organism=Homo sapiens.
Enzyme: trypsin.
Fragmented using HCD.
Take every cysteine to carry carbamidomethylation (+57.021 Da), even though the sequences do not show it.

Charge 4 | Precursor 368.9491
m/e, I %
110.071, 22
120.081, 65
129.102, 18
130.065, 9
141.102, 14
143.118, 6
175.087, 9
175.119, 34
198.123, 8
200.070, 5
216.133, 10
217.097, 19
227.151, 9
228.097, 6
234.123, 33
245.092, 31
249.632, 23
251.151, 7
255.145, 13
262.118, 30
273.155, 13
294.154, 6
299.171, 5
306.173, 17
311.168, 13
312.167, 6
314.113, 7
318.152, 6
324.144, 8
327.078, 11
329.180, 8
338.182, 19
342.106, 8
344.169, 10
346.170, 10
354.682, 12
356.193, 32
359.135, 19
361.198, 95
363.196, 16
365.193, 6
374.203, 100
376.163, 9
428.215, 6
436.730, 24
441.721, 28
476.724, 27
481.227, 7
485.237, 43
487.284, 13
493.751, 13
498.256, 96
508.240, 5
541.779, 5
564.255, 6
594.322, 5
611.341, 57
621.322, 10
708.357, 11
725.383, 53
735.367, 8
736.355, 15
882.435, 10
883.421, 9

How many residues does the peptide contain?
12 residues long.

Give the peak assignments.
[(175.119, "y1+"), (361.198, "y2+"), (498.256, "y3+"), (249.632, "y3++"), (611.341, "y4+"), (306.173, "y4++"), (725.383, "y5+"), (363.196, "y5++"), (436.730, "y6++"), (493.751, "y7++"), (216.133, "b2+"), (374.203, "b4+"), (487.284, "b5+"), (344.169, "y2-NH3+"), (481.227, "y3-NH3+"), (708.357, "y5-NH3+"), (354.682, "y5-NH3++"), (428.215, "y6-NH3++"), (485.237, "y7-NH3++"), (541.779, "y8-NH3++"), (198.123, "b2-H2O+"), (299.171, "b3-H2O+"), (356.193, "b4-H2O+"), (234.123, "int. NF-CO"), (251.151, "int. LH"), (262.118, "int. NF"), (324.144, "int. HW"), (365.193, "int. NLH"), (376.163, "int. NFN"), (110.071, "immonium H"), (120.081, "immonium F")]

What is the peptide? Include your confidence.
KSTGLNFNLHWR - 0.99

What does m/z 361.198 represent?
It is y2+ at m/z 361.198: the last 2 residues (WR), charge 1+.

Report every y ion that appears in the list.
y1, y2, y3, y4, y5, y6 and y7.

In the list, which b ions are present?
b2, b4 and b5.

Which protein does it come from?
Histone PARylation factor 1 (HPF1, Q9NWY4), residues 96 to 107.